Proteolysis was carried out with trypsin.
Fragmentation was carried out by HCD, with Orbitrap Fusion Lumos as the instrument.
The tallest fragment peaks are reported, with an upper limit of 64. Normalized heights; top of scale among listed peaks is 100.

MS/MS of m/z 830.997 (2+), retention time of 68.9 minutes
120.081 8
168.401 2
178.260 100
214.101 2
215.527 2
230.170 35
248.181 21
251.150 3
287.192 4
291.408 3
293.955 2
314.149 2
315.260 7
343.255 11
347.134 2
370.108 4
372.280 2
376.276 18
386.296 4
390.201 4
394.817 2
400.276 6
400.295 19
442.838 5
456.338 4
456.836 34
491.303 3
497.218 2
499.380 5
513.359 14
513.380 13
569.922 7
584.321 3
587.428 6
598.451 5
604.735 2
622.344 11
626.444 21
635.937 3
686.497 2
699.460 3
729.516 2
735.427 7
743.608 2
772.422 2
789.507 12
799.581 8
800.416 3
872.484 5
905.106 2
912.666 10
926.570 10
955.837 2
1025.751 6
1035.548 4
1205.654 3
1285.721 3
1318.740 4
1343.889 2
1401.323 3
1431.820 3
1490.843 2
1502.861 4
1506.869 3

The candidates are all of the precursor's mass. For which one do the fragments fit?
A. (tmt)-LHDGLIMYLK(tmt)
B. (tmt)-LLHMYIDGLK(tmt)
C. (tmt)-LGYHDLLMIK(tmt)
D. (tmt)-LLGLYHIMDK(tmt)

D: (tmt)-LLGLYHIMDK(tmt). The b and y ion matches total 4 for A, 6 for B, 5 for C and 15 for D.

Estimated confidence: 99%
Peaks accounted for:
y1	376.28
y2	491.30
y3	622.34
y4	735.43
y5	872.48
y6	1035.55
y8	1205.65
y9	1318.74
b1	343.26
b2	456.34
b3	513.36
b4	626.44
b5	789.51
b6	926.57
b9	1285.72
a1	315.26
a4	598.45
internal HIMD	497.22
whole tag	230.17